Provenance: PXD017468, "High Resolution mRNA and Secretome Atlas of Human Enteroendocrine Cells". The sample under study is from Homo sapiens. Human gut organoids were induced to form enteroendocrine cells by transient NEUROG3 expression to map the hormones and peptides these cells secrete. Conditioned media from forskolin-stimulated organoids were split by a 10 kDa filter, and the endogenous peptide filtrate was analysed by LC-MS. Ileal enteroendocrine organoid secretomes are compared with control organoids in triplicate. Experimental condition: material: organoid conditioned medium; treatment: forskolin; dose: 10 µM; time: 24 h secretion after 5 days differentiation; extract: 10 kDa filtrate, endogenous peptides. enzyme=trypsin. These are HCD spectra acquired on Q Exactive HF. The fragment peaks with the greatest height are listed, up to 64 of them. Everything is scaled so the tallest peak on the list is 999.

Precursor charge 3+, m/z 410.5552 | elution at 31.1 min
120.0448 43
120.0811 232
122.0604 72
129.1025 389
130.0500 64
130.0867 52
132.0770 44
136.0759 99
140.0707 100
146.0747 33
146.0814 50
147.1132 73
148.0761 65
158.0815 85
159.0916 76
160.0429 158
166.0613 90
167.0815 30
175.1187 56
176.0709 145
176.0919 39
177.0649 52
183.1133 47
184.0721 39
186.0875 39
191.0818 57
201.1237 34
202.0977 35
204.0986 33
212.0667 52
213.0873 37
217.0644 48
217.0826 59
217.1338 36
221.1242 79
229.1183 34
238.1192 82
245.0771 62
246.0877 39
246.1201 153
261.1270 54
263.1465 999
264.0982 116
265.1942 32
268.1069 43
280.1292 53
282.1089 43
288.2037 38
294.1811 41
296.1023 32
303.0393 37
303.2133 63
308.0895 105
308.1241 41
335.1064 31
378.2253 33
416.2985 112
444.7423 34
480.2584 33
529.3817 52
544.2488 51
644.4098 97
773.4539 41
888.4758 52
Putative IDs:
* NNLDEDLIRK	strong, 90%
Modified residues: none; Error: +2.1 ppm; Bonds covered: 7 of 9; Organism: Homo sapiens; Measured neutral mass: 1228.644 Da
Annotated peaks:
120.0448 43 unknown
120.0811 232 unknown
122.0604 72 unknown
129.1025 389 y1-H2O
130.0500 64 unknown
130.0867 52 y1-NH3
132.0770 44 unknown
136.0759 99 unknown
140.0707 100 unknown
146.0747 33 unknown
146.0814 50 unknown
147.1132 73 y1
148.0761 65 unknown
158.0815 85 unknown
159.0916 76 unknown
160.0429 158 unknown
166.0613 90 unknown
167.0815 30 unknown
175.1187 56 unknown
176.0709 145 unknown
176.0919 39 unknown
177.0649 52 unknown
183.1133 47 unknown
184.0721 39 unknown
186.0875 39 unknown
191.0818 57 unknown
201.1237 34 unknown
202.0977 35 unknown
204.0986 33 unknown
212.0667 52 b2-NH3
213.0873 37 unknown
217.0644 48 unknown
217.0826 59 unknown
217.1338 36 unknown
221.1242 79 unknown
229.1183 34 unknown
238.1192 82 unknown
245.0771 62 unknown
246.0877 39 unknown
246.1201 153 unknown
261.1270 54 unknown
263.1465 999 unknown
264.0982 116 unknown
265.1942 32 y4++
268.1069 43 unknown
280.1292 53 unknown
282.1089 43 unknown
288.2037 38 unknown
294.1811 41 unknown
296.1023 32 unknown
303.0393 37 unknown
303.2133 63 y2
308.0895 105 unknown
308.1241 41 unknown
335.1064 31 unknown
378.2253 33 y6-H2O++
416.2985 112 y3
444.7423 34 y7++
480.2584 33 unknown
529.3817 52 y4
544.2488 51 unknown
644.4098 97 y5
773.4539 41 y6
888.4758 52 y7